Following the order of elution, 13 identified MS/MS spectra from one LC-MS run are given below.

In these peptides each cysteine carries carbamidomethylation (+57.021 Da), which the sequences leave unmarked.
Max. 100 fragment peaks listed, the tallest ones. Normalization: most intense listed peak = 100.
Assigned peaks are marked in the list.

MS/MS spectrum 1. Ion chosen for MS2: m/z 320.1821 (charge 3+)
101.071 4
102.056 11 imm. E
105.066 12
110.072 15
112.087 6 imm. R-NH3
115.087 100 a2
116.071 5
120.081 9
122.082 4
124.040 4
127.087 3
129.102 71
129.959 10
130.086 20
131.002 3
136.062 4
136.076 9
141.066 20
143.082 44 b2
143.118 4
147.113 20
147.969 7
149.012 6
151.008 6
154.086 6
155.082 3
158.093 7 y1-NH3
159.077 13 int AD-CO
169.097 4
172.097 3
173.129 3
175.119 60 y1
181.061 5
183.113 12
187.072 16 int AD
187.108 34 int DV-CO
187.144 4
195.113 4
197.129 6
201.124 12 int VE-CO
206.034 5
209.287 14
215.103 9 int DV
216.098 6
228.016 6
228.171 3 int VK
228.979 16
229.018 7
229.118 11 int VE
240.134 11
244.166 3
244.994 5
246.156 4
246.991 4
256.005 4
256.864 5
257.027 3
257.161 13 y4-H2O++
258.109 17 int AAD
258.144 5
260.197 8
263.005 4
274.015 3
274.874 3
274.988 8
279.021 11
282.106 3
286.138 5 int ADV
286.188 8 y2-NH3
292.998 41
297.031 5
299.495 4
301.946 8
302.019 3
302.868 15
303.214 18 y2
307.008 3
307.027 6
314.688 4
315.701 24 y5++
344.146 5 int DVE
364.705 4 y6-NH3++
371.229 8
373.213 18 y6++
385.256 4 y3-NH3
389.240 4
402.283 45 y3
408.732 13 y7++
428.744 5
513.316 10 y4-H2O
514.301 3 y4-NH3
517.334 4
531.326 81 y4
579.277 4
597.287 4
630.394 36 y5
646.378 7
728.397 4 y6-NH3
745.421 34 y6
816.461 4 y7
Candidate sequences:
1. AAADVEVKR (prob. 0.99)
Chemical formula: C40H71N13O14; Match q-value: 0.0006

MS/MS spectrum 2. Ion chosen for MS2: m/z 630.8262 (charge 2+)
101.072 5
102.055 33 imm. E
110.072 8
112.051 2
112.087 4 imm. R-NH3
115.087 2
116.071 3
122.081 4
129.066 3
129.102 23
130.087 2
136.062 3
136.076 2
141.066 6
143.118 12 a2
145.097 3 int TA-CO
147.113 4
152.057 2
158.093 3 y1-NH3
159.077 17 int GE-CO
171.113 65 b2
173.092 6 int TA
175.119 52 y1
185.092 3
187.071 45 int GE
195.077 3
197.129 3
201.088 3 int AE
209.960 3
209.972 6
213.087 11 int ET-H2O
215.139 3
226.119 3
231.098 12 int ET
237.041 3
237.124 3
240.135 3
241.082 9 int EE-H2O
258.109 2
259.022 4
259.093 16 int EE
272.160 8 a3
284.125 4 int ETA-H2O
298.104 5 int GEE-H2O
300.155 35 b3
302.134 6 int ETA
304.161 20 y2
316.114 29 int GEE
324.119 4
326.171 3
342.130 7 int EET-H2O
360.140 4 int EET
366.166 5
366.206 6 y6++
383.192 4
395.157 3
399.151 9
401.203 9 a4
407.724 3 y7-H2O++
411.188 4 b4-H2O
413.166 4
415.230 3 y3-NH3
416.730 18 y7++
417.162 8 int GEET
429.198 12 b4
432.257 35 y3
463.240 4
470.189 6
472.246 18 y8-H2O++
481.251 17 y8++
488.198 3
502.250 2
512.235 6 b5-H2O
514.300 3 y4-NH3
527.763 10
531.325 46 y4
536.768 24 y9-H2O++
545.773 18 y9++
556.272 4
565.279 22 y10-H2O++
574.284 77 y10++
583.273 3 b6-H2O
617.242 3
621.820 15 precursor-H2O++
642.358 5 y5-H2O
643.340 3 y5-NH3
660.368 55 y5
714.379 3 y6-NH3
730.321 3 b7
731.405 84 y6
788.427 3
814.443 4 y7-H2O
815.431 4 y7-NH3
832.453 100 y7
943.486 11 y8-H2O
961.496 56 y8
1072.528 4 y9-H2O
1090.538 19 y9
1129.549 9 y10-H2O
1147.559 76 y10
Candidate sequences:
1. IGEETAEVKER (prob. 0.99)
Chemical formula: C52H89N15O21; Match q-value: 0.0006

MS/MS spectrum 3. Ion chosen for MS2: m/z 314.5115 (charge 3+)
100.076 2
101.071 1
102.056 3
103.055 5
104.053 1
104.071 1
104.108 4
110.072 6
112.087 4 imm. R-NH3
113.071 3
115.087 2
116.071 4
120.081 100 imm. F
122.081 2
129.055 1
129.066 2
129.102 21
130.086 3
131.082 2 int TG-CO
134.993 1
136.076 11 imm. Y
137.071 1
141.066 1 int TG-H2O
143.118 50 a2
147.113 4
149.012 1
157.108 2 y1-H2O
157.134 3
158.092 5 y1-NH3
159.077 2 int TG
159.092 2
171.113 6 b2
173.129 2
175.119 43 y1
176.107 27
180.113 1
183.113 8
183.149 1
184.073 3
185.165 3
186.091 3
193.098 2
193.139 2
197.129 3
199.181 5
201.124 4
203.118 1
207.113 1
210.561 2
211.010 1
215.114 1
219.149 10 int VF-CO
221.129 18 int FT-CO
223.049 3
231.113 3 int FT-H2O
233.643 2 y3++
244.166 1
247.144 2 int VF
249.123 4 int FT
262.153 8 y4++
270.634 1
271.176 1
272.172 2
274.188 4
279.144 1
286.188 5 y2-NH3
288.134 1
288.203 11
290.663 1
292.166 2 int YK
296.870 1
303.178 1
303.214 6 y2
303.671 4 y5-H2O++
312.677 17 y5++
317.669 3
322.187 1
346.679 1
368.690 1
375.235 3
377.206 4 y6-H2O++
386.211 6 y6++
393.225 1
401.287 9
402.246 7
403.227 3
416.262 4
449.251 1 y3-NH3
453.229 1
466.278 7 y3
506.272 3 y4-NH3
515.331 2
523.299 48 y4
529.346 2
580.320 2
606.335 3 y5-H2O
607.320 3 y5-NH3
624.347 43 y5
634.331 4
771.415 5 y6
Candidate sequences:
1. AVFTGYKR (prob. 0.99)
Chemical formula: C44H68N12O11; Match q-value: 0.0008

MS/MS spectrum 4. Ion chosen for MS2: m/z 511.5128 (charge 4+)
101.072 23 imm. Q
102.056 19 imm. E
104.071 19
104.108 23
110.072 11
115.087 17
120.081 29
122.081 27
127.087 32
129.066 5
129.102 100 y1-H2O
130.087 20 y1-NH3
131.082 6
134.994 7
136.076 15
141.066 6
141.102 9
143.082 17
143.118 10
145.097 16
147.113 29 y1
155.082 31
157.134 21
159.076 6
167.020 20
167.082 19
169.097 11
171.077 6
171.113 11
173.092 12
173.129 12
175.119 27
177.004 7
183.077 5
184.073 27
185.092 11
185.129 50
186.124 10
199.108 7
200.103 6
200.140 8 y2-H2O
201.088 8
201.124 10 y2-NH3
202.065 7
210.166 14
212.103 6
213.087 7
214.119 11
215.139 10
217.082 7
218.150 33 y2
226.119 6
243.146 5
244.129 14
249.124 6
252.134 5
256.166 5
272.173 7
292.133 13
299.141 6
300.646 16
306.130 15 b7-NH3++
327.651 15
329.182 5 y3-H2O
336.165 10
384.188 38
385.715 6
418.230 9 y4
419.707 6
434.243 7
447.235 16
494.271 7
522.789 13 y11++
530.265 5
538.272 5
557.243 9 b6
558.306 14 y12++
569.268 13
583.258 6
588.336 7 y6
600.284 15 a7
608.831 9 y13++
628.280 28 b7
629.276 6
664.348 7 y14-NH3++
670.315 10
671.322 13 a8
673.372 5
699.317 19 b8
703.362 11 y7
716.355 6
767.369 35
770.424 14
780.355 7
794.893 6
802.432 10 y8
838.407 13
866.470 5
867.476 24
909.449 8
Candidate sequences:
1. GGGRDNAAQTAGGKVDGIAEAK (prob. 0.99)
Chemical formula: C82H139N29O32; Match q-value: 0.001

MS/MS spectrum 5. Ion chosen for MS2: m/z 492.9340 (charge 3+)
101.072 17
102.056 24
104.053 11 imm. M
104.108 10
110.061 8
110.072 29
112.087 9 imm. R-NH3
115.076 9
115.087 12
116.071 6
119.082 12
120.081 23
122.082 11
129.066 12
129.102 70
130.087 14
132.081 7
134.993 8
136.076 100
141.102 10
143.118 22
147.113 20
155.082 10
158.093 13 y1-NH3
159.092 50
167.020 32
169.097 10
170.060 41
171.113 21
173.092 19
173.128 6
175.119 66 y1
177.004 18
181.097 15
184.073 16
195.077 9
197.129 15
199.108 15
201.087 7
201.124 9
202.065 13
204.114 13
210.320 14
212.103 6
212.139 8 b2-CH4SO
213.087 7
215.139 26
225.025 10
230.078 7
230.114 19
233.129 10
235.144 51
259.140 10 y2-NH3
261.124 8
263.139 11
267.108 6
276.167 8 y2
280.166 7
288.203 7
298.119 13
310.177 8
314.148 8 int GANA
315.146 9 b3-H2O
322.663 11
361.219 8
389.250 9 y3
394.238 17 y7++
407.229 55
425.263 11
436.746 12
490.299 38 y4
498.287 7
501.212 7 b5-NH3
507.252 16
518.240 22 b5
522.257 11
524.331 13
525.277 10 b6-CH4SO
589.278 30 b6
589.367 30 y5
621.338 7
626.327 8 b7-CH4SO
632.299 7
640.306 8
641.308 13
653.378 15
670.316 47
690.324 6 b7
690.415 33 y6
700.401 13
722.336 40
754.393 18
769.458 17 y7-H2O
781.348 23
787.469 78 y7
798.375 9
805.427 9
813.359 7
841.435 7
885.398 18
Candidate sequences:
1. KM[+15.9949]GANATPTVTLTR (prob. 0.99)
Chemical formula: C61H109N19O21S; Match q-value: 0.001

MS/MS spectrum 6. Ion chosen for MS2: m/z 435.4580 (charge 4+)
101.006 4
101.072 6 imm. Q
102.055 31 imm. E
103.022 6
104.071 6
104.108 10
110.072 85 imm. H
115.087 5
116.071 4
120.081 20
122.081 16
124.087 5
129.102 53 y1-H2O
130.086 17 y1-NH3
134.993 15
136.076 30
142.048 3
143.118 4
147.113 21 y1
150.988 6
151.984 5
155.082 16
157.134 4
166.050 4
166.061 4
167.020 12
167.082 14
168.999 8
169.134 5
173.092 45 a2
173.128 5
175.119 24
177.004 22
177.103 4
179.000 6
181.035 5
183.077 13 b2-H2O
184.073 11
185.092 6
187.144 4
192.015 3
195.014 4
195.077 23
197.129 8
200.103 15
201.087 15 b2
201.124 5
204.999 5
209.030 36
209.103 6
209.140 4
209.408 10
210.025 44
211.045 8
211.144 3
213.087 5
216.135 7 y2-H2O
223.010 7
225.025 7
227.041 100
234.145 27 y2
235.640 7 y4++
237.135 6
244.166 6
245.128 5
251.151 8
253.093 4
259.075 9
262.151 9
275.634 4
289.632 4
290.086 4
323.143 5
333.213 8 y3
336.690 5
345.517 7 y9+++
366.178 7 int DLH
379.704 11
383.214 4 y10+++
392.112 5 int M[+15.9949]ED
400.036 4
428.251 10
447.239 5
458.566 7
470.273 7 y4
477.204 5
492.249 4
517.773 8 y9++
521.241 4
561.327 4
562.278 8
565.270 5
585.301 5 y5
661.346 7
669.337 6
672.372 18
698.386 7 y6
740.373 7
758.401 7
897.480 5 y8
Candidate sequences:
1. AEM[+15.9949]EDLHAQLDHVSK (prob. 0.99)
Chemical formula: C72H115N21O27S; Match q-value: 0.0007

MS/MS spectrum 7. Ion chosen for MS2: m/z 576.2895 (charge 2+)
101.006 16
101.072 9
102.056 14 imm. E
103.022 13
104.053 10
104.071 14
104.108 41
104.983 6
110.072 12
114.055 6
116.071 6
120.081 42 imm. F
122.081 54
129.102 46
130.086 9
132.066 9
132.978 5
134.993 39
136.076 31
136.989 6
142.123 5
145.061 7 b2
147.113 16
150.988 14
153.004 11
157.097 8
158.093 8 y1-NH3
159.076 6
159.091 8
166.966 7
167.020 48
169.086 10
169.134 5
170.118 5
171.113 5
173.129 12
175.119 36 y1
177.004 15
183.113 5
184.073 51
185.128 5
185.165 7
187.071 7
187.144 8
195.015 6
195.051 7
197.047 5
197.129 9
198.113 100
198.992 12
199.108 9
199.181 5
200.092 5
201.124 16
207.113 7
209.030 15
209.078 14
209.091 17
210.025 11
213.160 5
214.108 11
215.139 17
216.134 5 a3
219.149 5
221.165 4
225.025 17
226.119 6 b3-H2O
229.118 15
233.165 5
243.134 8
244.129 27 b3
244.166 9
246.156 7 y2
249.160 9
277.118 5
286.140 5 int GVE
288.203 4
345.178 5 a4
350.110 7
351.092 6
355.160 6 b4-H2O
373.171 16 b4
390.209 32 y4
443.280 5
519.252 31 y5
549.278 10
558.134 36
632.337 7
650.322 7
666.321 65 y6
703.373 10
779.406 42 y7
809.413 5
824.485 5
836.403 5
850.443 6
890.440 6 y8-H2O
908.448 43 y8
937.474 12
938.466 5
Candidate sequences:
1. SGVELFEGSAR (prob. 0.99)
Chemical formula: C49H78N14O18; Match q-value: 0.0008

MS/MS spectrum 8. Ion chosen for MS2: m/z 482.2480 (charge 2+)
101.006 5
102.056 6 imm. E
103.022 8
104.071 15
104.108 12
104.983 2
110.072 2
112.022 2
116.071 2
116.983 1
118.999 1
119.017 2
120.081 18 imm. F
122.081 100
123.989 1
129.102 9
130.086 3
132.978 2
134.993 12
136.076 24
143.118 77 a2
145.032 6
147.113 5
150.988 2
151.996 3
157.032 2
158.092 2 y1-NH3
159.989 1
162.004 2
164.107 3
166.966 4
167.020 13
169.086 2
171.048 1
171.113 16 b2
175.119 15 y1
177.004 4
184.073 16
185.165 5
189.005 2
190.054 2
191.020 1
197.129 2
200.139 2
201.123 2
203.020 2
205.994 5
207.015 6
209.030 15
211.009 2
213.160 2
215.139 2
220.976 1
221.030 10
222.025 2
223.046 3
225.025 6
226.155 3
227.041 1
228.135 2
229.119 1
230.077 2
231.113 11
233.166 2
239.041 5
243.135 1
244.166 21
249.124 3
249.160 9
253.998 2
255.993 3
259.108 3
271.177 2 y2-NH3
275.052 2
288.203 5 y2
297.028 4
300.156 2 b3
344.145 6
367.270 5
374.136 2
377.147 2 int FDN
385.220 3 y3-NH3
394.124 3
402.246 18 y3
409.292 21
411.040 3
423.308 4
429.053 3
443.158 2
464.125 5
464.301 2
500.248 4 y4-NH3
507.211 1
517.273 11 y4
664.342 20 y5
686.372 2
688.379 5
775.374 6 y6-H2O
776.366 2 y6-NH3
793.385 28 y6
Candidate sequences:
1. GIEFDNLR (prob. 0.99)
Chemical formula: C42H66N12O14; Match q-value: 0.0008

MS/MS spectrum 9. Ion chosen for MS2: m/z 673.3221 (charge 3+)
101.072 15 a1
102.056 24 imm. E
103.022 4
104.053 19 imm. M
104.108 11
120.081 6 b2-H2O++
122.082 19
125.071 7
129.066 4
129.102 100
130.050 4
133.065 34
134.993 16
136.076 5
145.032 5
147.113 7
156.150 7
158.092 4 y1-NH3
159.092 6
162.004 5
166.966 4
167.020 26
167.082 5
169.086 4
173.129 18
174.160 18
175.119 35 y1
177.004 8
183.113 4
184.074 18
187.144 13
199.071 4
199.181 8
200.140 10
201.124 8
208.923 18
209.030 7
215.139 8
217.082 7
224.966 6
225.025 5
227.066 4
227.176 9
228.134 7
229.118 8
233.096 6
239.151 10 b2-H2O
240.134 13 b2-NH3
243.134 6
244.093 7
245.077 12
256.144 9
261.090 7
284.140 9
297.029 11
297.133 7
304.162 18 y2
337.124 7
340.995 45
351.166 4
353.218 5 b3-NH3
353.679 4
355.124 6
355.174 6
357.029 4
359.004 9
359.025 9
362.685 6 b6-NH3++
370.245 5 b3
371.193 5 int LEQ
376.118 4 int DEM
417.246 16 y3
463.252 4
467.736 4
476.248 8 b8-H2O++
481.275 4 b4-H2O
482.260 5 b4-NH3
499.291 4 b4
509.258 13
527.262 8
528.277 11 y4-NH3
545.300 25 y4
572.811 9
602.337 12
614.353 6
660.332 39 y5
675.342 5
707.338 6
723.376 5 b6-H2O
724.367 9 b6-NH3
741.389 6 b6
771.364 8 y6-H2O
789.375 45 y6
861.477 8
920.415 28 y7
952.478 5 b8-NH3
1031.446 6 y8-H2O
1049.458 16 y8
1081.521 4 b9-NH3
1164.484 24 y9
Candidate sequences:
1. QKLEQNLDEMEDQLER (prob. 0.99)
Chemical formula: C82H136N24O33S; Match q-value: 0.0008

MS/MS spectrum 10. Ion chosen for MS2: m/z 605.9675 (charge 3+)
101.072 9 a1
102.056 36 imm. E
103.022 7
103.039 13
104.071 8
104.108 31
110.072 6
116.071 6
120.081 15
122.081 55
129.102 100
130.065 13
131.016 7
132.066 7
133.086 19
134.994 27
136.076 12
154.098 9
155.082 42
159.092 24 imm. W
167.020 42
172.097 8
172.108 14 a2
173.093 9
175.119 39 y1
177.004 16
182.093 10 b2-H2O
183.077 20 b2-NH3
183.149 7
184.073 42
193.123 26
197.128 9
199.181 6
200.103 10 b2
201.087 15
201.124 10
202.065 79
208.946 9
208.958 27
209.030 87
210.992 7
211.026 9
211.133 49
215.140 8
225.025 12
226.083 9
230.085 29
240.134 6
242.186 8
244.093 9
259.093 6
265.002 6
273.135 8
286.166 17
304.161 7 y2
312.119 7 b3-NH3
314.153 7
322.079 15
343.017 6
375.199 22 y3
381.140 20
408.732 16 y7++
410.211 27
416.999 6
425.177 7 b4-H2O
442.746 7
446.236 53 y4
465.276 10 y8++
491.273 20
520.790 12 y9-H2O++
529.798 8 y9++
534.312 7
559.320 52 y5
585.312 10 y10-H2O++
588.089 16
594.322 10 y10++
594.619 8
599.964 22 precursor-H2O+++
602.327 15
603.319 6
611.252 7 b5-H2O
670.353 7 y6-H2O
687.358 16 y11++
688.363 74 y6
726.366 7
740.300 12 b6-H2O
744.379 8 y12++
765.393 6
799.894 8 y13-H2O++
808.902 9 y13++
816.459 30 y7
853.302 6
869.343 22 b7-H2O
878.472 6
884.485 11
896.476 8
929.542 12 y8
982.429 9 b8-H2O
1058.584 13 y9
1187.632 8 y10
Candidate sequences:
1. QAENWEELKELAAER (prob. 0.99)
Chemical formula: C78H122N22O28; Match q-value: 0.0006

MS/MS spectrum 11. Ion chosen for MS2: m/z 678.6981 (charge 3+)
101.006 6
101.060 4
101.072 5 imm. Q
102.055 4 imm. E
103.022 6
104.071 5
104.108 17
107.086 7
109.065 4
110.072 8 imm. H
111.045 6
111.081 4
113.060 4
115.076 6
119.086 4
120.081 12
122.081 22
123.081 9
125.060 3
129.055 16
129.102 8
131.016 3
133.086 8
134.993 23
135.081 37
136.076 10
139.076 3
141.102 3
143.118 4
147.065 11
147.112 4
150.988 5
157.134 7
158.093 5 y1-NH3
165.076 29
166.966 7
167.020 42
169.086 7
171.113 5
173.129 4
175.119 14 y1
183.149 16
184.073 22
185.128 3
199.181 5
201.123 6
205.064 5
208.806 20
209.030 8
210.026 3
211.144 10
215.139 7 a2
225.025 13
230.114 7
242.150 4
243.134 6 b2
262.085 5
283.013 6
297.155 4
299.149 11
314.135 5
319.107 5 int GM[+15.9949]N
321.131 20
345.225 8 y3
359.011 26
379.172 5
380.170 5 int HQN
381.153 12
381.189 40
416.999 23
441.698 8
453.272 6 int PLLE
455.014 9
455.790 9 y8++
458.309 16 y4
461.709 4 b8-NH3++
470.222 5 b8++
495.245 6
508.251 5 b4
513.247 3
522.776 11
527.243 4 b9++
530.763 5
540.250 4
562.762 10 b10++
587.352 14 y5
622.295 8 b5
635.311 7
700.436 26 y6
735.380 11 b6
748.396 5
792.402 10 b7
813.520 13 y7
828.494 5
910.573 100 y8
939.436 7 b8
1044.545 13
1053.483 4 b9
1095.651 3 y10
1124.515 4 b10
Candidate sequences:
1. IEHQNLGM[+15.9949]NAPLLEIGLR (prob. 0.99)
Chemical formula: C88H148N26O27S; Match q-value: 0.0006

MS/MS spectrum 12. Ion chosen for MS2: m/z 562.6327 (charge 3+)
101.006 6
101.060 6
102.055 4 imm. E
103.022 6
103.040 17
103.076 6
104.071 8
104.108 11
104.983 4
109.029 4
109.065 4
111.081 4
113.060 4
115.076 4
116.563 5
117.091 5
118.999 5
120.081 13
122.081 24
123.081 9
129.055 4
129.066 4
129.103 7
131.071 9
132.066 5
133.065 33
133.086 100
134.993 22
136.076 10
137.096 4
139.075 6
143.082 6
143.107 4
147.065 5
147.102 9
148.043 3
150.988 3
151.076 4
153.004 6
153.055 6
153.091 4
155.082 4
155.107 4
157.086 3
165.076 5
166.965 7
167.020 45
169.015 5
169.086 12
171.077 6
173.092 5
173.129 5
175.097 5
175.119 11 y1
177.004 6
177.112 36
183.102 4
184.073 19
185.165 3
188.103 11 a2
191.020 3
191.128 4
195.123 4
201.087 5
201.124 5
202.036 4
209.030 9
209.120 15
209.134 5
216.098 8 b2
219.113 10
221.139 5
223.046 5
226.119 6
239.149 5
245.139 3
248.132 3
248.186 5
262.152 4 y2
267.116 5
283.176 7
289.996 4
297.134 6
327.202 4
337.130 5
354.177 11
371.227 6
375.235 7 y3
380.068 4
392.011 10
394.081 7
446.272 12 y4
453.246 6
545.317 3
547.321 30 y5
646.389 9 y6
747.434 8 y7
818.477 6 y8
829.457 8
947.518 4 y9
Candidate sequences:
1. NTPQQVAEATVTALSR (prob. 0.90)
Chemical formula: C70H120N22O26; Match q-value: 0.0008

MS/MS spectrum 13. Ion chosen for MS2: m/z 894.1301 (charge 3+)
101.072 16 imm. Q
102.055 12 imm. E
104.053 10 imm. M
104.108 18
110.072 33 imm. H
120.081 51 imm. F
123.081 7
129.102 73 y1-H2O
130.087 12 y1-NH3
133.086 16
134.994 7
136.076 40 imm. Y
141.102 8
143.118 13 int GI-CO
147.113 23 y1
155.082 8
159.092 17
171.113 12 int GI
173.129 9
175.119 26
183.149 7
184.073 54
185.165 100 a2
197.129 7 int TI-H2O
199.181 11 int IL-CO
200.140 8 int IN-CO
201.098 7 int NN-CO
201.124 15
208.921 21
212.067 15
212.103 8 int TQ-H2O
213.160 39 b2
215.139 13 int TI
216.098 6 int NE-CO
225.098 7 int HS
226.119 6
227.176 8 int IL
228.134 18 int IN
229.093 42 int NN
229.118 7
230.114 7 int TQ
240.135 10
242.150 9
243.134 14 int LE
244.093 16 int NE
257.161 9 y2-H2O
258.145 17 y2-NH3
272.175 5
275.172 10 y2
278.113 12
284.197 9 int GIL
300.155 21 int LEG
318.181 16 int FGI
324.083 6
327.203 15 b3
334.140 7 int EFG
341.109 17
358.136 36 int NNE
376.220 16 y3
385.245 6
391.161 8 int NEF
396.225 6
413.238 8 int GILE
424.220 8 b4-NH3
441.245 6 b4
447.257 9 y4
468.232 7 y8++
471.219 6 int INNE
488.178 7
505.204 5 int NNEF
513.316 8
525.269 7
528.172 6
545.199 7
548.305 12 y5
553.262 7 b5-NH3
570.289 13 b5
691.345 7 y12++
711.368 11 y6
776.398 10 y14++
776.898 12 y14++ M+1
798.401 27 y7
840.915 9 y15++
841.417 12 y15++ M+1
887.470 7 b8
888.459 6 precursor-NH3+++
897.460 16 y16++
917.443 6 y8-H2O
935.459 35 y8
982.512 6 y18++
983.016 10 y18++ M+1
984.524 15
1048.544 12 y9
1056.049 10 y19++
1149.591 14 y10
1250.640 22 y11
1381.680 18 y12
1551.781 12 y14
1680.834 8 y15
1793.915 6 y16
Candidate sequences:
1. VINNEFGILEGLMTTIHSYTATQK (prob. 0.99)
Chemical formula: C119H190N30O38S; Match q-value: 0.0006

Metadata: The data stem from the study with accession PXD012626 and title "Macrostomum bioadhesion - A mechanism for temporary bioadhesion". Species sampled: Macrostomum lignano. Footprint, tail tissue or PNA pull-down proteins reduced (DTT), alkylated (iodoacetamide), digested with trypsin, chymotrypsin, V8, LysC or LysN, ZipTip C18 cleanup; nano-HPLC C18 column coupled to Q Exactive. Sample details: strain: DV1. Enzyme used for proteolysis: trypsin. Acquisition: HCD on Q Exactive.